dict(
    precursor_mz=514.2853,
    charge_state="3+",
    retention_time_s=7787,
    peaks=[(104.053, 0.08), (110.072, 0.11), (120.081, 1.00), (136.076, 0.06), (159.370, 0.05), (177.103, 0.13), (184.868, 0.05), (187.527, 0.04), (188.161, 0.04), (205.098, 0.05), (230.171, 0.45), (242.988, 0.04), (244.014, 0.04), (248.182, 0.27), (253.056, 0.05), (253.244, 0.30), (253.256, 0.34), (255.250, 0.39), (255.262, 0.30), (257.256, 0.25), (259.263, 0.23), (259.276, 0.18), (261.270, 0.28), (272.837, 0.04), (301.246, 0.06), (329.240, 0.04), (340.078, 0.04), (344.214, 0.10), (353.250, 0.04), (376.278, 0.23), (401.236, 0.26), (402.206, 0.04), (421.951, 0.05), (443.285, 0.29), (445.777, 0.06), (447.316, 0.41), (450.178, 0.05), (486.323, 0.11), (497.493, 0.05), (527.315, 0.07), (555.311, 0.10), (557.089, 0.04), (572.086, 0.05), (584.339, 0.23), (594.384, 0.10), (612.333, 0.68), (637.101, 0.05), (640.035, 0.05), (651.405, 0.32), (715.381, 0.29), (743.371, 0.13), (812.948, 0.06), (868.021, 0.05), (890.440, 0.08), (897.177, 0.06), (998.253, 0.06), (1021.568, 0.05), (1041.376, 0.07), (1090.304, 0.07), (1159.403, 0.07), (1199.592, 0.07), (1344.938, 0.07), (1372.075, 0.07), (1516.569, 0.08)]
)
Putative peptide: [TMT6plex]-GGGPGGMFGFAK[TMT6plex]
Certainty: very strong, 99%
Molecular formula: C65[13C]8H111N15[15N]2O17S | Theoretical neutral mass: 1539.8274 Da | Precursor mass error: +4.3 ppm | Share of listed intensity explained: 47% | Cleavages seen: 9 of 11 | Protein: AFG3 family protein (MGAL_10B040840, A0A8B6DJM9) | Protein's organism: Mytilus galloprovincialis | Precursor neutral mass: 1539.834 Da | Order taken from the database: G1-G2, P4-G5
Fragment ions:
- imm M, 104.053
- imm F, 120.081
- tag ion, 230.171
- b2, 344.214
- y1, 376.278
- b3, 401.236
- y2, 447.316
- a5, 527.315
- b5, 555.311
- a6, 584.339
- y3, 594.384
- b6, 612.333
- y4, 651.405
- a7, 715.381
- b7, 743.371
- b8, 890.440

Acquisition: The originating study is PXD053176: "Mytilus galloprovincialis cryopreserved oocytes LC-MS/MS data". The sample was obtained from Mytilus galloprovincialis. Recorded for this sample: material: oocytes; multiplexed conditions: seawater control, DMSO 1.5 M, ethylene glycol 1.5 M, each cryoprotectant with flash freezing or monitored slow freezing; fraction: 8. The protease here was trypsin. The instrument was LTQ Orbitrap Elite.